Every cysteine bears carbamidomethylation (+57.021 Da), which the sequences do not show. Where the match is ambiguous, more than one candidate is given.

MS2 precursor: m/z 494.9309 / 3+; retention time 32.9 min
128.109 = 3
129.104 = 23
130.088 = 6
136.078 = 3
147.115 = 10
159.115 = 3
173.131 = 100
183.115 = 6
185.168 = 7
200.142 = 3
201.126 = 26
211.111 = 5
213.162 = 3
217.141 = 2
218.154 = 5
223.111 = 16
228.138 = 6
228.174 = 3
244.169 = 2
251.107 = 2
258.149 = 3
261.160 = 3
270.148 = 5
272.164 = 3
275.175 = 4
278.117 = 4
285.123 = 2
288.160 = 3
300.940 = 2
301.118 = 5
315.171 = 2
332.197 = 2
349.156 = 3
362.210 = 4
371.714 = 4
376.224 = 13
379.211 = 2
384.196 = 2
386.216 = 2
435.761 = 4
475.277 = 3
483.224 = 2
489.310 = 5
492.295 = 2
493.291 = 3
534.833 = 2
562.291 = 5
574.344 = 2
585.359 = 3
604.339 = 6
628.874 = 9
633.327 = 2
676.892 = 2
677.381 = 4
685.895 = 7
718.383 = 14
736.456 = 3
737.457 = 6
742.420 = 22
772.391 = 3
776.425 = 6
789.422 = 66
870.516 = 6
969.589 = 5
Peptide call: QLHIVNTDAETGGK [90%]
Mods: none
Molecular formula: C62H103N19O23
Theoretical neutral mass: 1481.7474 Da
Precursor mass error: +15.8 ppm
Matched intensity: 26%
Neutral mass: 1481.771 Da
Annotation:
mz,ion
147.115,y1
261.160,y3
362.210,y4
562.291,y6
379.211,b3
492.295,b4
129.104,y1-H2O
130.088,y1-NH3
475.277,b4-NH3
574.344,b5-NH3
789.422,b7-NH3
315.171,int(VNT)
Looks chimeric with: SIANDITQK, 2+, precursor 495.27. Ions: b2 201.126, b3 272.164, y2 275.175, y3 376.224, y4 489.310, y5 604.339, y6 718.383

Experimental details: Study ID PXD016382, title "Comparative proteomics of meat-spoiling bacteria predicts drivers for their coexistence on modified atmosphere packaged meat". Sample conditions: material: bacterial cells; medium: meat simulation medium; time: exponential growth phase. The proteins underwent trypsin digestion. Instrument = Q Exactive HF-X; fragmentation = HCD.